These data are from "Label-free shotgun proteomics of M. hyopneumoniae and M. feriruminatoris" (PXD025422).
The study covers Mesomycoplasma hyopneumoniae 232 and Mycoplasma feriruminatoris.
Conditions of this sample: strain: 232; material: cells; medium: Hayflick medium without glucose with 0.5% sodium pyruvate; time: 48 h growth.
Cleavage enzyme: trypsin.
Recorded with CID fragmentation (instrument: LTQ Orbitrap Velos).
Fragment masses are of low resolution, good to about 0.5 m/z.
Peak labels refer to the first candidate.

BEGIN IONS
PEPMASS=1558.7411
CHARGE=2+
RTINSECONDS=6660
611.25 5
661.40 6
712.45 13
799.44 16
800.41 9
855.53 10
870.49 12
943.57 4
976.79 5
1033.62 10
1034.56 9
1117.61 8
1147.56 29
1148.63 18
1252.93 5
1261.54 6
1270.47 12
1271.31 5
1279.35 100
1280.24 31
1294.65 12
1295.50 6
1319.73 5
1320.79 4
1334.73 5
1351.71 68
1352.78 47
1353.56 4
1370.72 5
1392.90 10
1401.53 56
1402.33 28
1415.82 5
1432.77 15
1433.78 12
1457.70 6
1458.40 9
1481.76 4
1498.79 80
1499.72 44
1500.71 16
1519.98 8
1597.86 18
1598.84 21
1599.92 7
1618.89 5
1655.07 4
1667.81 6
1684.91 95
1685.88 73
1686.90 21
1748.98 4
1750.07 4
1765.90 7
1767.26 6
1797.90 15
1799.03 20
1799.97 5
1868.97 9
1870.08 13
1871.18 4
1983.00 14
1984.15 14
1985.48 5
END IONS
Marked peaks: y5 611.25 | y6 +T 712.45 | y7 +S 799.44 | y8 +A 870.49 | y10 +NY 1147.56 | y11 +F 1294.65 | y12 +G 1351.71 | y13 +F 1498.79 | y14 +V 1597.86 | y15 +S 1684.91 | y16 +I 1797.90 | y17 +A 1868.97 | y18 +N 1983.00 | y24^2 1279.35 | y26^2 +PF 1401.53 | y27^2 +I 1457.70 | b13 1319.73 | b14 +I 1432.77 | b16 +SV 1618.89 | b17 +F 1765.90 | y12-17 1334.73 | y13-17 1481.76 | y15-17 1667.81 | b11-17 1117.61 | b14-17 1415.82 | b17-17 1748.98 | b10 or y9 1033.62 | y7 isotope 800.41 | y10 isotope 1148.63 | y11 isotope 1295.50 | b13 isotope 1320.79 | y12 isotope 1352.78 | b14 isotope 1433.78 | y13 isotope 1499.72 | y14 isotope 1598.84 | y15 isotope 1685.88 | b17-17 isotope 1750.07 | y16 isotope 1799.03 | y17 isotope 1870.08 | y18 isotope 1984.15
Match: SDIPFPGYVGTNAISVFGFNYASTGYSER (99%)
Elemental formula: C143H202N34O45
Calculated monoisotopic mass: 3115.4563 Da
Mass error: +3.6 ppm
Intensity explained: 80%
Bonds covered: 16 of 28
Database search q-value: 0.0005
Protein match: NADH oxidase (NOxase) (nox, Q601A3)
Taxon: Mesomycoplasma hyopneumoniae
Observed mass: 3115.468 Da
Order not shown by the fragments: S1-D2, P4-F5, P6-T11, N20-Y21, G25-R29